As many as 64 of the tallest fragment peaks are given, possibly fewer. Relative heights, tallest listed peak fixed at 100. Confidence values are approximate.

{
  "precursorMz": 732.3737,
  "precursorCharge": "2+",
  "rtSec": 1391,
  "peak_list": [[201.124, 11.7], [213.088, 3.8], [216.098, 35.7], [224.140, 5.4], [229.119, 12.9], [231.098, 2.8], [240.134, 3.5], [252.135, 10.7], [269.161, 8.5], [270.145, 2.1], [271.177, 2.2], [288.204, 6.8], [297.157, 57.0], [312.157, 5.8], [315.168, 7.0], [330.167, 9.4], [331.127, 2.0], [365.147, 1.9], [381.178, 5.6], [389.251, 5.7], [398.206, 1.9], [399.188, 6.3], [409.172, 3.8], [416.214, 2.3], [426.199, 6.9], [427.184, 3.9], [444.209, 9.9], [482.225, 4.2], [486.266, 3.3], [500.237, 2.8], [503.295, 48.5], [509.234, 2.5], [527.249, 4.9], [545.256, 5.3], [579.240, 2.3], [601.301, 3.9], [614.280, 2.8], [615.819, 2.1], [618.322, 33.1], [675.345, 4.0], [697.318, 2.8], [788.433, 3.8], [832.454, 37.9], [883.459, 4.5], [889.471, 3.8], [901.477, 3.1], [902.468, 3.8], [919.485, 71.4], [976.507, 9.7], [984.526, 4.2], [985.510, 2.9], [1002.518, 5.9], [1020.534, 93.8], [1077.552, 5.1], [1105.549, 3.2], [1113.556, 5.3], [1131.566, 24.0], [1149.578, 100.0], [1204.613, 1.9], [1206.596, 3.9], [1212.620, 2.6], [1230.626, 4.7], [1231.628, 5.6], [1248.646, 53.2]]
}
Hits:
* (cam)-GTVETSTIDNTIR (80%)
Precursor neutral mass: 1462.733 Da
Matched peaks:
| m/z | ion |
|---|---|
| 201.124 | internal TV |
| 213.088 | internal ET-H2O |
| 216.098 | b2 |
| 229.119 | internal VE |
| 231.098 | internal ET |
| 271.177 | y2-NH3 |
| 288.204 | y2 |
| 297.157 | b3-H2O |
| 312.157 | internal TVE-H2O |
| 315.168 | b3 |
| 330.167 | internal TVE |
| 331.127 | internal DNT |
| 389.251 | y3 |
| 416.214 | a4 |
| 426.199 | b4-H2O |
| 444.209 | b4 |
| 486.266 | y4-NH3 |
| 503.295 | y4 |
| 527.249 | b5-H2O |
| 545.256 | b5 |
| 601.301 | y5-NH3 |
| 614.280 | b6-H2O |
| 615.819 | y11-H2O^2 |
| 618.322 | y5 |
| 675.345 | y12^2 |
| 832.454 | y7 |
| 901.477 | y8-H2O |
| 902.468 | y8-NH3 |
| 919.485 | y8 |
| 1002.518 | y9-H2O |
| 1020.534 | y9 |
| 1131.566 | y10-H2O |
| 1149.578 | y10 |
| 1230.626 | y11-H2O |
| 1231.628 | y11-NH3 |
| 1248.646 | y11 |

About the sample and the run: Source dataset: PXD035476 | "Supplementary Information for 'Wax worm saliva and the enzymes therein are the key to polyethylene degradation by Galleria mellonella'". Sample from Galleria mellonella. The digestion used trypsin. The mass spectrometer used for acquisition was Q Exactive HF.